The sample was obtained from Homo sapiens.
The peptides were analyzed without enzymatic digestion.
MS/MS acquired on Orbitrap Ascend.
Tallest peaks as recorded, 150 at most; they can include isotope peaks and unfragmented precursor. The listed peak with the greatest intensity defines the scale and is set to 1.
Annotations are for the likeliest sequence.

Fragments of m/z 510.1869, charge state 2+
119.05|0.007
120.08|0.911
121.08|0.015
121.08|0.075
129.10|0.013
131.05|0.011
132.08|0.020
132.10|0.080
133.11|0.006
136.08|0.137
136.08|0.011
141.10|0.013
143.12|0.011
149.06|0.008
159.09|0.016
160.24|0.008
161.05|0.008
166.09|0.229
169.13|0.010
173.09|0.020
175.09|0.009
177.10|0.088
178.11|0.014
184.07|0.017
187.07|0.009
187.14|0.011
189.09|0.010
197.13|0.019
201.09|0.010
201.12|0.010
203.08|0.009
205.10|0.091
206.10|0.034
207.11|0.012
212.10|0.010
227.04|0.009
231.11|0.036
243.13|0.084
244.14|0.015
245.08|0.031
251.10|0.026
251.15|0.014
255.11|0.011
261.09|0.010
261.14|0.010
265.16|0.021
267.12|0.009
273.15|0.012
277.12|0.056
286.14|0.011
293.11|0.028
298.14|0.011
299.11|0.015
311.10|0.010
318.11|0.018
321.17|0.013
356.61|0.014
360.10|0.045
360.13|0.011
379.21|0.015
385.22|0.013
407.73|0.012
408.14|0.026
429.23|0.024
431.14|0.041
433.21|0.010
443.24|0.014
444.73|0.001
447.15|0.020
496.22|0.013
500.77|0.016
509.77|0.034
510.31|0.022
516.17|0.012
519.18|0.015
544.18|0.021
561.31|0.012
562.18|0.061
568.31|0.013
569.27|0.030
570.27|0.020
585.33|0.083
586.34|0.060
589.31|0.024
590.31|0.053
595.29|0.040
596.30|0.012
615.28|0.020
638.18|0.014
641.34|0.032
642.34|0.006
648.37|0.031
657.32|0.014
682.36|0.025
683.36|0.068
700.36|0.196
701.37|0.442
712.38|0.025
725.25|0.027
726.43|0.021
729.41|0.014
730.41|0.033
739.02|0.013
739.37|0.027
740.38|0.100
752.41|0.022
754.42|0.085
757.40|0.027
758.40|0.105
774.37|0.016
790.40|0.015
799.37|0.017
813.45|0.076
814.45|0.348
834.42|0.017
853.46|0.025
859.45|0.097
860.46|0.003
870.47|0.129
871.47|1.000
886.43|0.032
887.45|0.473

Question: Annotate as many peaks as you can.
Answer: 166.09 = y1 +F | 203.08 = b2 +MA | 318.11 = b3 +D | 447.15 = b4 +E | 562.18 = b5 +D | 725.25 = b6 +Y | 277.12 = y2-18 | 544.18 = b5-18 | 175.09 = a2 | 360.10 = int DED | 408.14 = int EDY | 431.14 = int ADED | 120.08 = imm F | 136.08 = imm Y | 121.08 = imm F iso1

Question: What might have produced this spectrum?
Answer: MADEDYEF (confidence 98%)
Probable co-eluting peptide: FGIDRPAEL/2 at m/z 509.27, with 132.10 = y1 | 205.10 = b2 | 261.14 = y2 | 429.23 = y4 | 433.21 = b4 | 585.33 = y5 | 589.31 = b5 | 700.36 = y6 | 757.40 = b7 | 813.45 = y7 | 870.47 = y8